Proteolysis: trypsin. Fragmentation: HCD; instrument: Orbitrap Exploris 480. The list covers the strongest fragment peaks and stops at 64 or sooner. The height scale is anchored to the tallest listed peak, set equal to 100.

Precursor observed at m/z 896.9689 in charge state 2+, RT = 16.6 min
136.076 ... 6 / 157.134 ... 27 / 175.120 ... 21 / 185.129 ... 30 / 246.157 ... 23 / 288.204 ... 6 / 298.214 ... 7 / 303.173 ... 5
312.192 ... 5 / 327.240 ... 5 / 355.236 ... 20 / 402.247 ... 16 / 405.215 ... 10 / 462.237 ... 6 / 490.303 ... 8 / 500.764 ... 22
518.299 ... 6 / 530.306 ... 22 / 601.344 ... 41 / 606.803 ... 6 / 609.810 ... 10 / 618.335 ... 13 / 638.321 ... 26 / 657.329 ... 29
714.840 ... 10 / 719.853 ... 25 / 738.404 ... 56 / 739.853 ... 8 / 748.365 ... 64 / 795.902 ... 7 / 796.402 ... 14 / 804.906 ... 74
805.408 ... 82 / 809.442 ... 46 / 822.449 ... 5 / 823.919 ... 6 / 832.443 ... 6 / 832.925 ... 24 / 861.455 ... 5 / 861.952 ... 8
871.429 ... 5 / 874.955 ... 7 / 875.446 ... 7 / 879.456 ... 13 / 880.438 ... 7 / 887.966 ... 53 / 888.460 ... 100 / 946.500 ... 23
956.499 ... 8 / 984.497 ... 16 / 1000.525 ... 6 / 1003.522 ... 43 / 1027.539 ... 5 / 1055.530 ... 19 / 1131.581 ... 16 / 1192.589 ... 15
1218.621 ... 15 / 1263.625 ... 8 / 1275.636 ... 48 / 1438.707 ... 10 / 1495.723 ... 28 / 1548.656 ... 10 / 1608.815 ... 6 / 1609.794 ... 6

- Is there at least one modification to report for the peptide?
  No modifications to list.

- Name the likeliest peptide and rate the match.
  AIIGYGSQGHAHAQNLR (confidence 0.99)

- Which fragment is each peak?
  136.076 = Imm-Y; 157.134 = a2+; 175.120 = y1+; 185.129 = b2+; 288.204 = y2+; 298.214 = b3+; 327.240 = a4+; 355.236 = b4+; 402.247 = y3+; 490.303 = a5+; 518.299 = b5+; 530.306 = y4+; 601.344 = y5+; 609.810 = y11++; 638.321 = y12++; 719.853 = y13++; 738.404 = y6+; 739.853 = y14-NH3++; 748.365 = y14++; 795.902 = y15-H2O++; 796.402 = y15-H2O++ 13C; 804.906 = y15++; 805.408 = y15++ 13C; 809.442 = y7+; 861.455 = y16++; 861.952 = y16++ 13C; 887.966 = p-H2O++; 888.460 = p-NH3++; 946.500 = y8+; 956.499 = a10+; 984.497 = b10+; 1003.522 = y9+; 1027.539 = a11+; 1055.530 = b11+; 1131.581 = y10+; 1192.589 = b12+; 1218.621 = y11+; 1263.625 = b13+; 1275.636 = y12+; 1438.707 = y13+; 1495.723 = y14+; 1608.815 = y15+

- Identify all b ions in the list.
  b2, b3, b4, b5, b10, b11, b12 and b13.

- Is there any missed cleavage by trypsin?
  Missed sites: 0.

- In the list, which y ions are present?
  y1, y2, y3, y4, y5, y6, y7, y8, y9, y10, y11, y12, y13, y14, y15 and y16.